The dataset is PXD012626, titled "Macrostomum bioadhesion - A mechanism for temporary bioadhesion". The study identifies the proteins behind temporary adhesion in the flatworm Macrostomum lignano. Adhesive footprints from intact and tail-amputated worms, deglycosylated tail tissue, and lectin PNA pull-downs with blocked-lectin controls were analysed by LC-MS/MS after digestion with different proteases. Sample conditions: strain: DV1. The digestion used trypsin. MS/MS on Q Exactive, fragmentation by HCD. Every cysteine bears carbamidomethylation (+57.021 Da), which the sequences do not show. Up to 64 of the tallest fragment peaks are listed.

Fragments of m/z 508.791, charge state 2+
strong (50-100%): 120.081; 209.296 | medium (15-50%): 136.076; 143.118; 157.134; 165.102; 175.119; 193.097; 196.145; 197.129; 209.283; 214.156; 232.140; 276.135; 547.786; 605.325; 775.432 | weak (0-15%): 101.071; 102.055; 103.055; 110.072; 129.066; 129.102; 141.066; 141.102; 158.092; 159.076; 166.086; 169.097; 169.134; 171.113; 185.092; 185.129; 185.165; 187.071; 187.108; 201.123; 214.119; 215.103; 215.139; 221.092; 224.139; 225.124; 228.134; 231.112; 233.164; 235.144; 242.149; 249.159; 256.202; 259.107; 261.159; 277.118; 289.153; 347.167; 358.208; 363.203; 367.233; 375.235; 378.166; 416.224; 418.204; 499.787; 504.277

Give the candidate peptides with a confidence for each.
QLGITESLR
P(correct): 99%

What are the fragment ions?
175.119 [y1]; 375.235 [y3]; 504.277 [y4]; 605.325 [y5]; 775.432 [y7]; 242.149 [b2]; 158.092 [y1-NH3]; 358.208 [y3-NH3]; 224.139 [b2-H2O]; 225.124 [b2-NH3]; 101.071 [a1]; 214.156 [a2]; 499.787 [precursor-H2O++]; 102.055 [immonium E]

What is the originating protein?
Uncharacterized protein (BOX15_Mlig016053g1, A0A267GUD8), residues 488 to 496 (shared; other genes: 3).

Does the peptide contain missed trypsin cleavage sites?
Count: 0.